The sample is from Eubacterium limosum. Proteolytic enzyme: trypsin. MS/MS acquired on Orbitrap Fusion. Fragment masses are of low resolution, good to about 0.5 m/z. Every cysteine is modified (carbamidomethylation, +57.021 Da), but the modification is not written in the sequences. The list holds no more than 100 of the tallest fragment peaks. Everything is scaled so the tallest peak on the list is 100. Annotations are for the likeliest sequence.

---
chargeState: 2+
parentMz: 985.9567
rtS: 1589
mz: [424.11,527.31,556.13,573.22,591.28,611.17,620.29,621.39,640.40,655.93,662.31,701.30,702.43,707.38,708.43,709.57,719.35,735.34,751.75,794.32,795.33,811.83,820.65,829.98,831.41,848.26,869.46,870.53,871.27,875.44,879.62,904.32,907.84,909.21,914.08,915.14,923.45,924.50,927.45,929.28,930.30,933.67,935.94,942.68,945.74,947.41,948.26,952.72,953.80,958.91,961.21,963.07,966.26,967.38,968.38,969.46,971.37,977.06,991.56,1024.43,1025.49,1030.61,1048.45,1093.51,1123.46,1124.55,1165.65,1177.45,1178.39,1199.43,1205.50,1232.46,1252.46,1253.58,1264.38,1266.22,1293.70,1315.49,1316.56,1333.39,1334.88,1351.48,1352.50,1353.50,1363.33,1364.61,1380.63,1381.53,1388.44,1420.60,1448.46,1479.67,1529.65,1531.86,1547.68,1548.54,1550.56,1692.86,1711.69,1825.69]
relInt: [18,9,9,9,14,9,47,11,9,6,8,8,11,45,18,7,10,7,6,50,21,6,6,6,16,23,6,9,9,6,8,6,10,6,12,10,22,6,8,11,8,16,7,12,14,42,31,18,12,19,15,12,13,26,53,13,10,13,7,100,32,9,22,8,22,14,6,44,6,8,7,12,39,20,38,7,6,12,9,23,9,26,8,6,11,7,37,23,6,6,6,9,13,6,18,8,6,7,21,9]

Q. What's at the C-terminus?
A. K, that is, lysine.

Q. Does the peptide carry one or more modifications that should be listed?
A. The answer is yes: oxidation on M4.

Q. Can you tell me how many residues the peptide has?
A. 18 residues.

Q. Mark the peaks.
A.
424.11 → y3 +YNK
620.29 → y5 +PV
707.38 → y6 +S
794.32 → y7 +S
923.45 → y8 +E
1024.43 → y9 +T
1123.46 → y10 +V
1252.46 → y11 +E
1380.63 → y12 +Q
1479.67 → y13 +V
591.28 → b6
719.35 → b7 +Q
848.26 → b8 +E
947.41 → b9 +V
1048.45 → b10 +T
1177.45 → b11 +E
1264.38 → b12 +S
1351.48 → b13 +S
1448.46 → b14 +P
1547.68 → b15 +V
573.22 → b6-H2O
701.30 → b7-H2O
831.41 → b8-NH3
929.28 → b9-H2O
1529.65 → b15-H2O
1420.60 → a14
977.06 → precursor-H2O 2+
621.39 → y5 M+1
708.43 → y6 M+1
795.33 → y7 M+1
924.50 → y8 M+1
948.26 → b9 M+1
1025.49 → y9 M+1
1124.55 → y10 M+1
1178.39 → b11 M+1
1253.58 → y11 M+1
1352.50 → b13 M+1
1381.53 → y12 M+1
1548.54 → b15 M+1

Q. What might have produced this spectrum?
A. ASDM[Oxidation]AVQEVTESSPVYNK
Probability correct: 99%

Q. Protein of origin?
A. ABC transporter substrate-binding protein (PTZ04_09450, A0ABT5URK3), residues 296 to 313; it is shared, with other genes numbering 2.

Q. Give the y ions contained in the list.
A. y3, y5, y6, y7, y8, y9, y10, y11, y12 and y13.

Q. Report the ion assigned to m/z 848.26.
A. That peak, m/z 848.26, is b8: the first 8 residues (ASDMAVQE), charge 1+.

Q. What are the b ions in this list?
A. b6, b7, b8, b9, b10, b11, b12, b13, b14 and b15.